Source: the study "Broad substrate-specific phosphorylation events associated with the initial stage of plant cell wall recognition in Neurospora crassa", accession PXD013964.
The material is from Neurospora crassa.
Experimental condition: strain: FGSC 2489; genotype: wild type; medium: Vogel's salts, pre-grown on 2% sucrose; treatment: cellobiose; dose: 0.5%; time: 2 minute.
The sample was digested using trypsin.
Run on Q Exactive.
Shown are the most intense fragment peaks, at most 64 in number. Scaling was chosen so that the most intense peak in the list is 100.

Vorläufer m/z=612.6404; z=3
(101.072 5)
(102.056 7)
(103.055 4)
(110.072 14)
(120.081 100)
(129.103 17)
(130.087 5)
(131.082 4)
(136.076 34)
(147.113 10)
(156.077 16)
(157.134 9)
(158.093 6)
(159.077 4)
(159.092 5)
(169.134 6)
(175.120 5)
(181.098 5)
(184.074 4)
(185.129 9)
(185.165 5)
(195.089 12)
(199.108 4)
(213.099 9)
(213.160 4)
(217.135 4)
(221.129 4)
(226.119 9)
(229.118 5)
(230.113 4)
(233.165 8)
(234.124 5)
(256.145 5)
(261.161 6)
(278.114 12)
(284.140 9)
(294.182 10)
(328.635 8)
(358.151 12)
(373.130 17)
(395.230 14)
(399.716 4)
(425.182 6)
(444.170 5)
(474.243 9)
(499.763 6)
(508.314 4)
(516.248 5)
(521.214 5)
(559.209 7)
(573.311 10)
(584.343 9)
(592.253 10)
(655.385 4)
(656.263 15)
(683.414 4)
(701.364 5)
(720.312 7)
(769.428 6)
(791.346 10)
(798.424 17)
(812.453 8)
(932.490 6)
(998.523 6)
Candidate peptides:
  GHYYAQALYNFITFK [99%]
Modifications: none
Chemical formula: C90H122N20O22
Share of listed intensity explained: 55%
Cleavages seen: 13 of 14
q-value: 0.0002
Protein match: 6-phosphofructo-2-kinase (NCU01728, V5INJ7)
Location: 580-594
Observed mass: 1834.899 Da
Order taken from the database: G1-H2
Labelled peaks: imm(Q) = 101.072 | imm(H) = 110.072 | imm(F) = 120.081 | y_1-H2O = 129.103 | y_1-NH3 = 130.087 | imm(Y) = 136.076 | y_1 = 147.113 | internal AL-CO = 157.134 | internal AL = 185.129 | b_2 = 195.089 | internal FI-CO = 233.165 | internal FI = 261.161 | internal YN = 278.114 | y_2 = 294.182 | b_3 = 358.151 | y_3 = 395.230 | internal YNF = 425.182 | y_4 = 508.314 | b_4 = 521.214 | b_5 = 592.253 | y_5 = 655.385 | b_6 = 720.312 | y_6 = 769.428 | b_7 = 791.346 | y_7 = 932.490